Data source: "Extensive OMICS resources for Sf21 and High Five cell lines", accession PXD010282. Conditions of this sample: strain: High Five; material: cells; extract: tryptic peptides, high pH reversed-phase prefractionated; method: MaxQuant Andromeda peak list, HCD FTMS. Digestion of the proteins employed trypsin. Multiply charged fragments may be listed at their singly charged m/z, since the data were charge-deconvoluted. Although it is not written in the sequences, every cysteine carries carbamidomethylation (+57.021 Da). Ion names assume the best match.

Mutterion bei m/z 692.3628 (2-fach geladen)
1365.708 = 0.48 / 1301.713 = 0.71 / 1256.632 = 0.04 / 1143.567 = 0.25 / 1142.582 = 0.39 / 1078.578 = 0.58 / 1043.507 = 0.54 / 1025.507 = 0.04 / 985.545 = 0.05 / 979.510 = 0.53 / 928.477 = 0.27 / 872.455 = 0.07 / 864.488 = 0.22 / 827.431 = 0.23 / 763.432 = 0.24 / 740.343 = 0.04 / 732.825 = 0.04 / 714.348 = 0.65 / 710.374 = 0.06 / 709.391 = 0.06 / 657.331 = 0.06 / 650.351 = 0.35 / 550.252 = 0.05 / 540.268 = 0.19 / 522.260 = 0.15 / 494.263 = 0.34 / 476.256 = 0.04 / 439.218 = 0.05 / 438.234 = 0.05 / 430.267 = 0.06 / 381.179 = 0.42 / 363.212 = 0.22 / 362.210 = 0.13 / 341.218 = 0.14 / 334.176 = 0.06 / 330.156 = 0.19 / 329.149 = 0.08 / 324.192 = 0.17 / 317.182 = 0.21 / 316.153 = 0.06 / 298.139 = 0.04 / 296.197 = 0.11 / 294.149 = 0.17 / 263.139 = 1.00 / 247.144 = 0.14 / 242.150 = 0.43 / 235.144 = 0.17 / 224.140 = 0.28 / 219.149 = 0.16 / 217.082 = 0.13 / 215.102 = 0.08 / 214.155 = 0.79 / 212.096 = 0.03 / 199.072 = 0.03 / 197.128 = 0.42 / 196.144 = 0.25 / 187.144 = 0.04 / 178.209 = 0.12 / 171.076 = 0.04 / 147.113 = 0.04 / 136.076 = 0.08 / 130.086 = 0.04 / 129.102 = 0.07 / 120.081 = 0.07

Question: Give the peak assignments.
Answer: {"y1 +K": 147.113, "y2 +M(ox)": 294.149, "y3 +S": 381.179, "y4 +L": 494.263, "y5 +Y": 657.331, "y6 +G": 714.348, "y7 +L": 827.431, "y8 +T": 928.477, "y9 +D": 1043.507, "y9(2+)": 522.260, "y10 +V": 1142.582, "b2 +QL": 242.150, "b3 +V": 341.218, "y1-H2O": 129.102, "y1-NH3": 130.086, "y3-CH4SO": 317.182, "y4-CH4SO": 430.267, "y4-H2O": 476.256, "y6-CH4SO": 650.351, "y7-CH4SO": 763.432, "y9-CH4SO": 979.510, "y9-H2O": 1025.507, "y10-CH4SO": 1078.578, "b2-H2O": 224.140, "b3-NH3": 324.192, "b4-H2O": 438.234, "b4-NH3": 439.218, "b5-NH3": 540.268, "b7-H2O": 709.391, "b7-NH3": 710.374, "b8-H2O": 872.455, "b9-H2O": 985.545, "a2": 214.155, "int. DT-H2O": 199.072, "int. VD": 215.102, "int. DT": 217.082, "int. VDT-H2O": 298.139, "int. VDT": 316.153, "int. LGY": 334.176, "immonium Y": 136.076}

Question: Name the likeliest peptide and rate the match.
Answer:
* QLVDTLGYLSM(ox)K, probability 99%

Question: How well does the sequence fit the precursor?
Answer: The mass error is -0.4 ppm, as the calculated m/z is 692.3631.

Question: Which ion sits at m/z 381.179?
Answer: It is y3 at m/z 381.179: the last 3 residues (SMK), charge 1+.

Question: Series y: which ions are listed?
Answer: y1, y2, y3, y4, y5, y6, y7, y8, y9 and y10.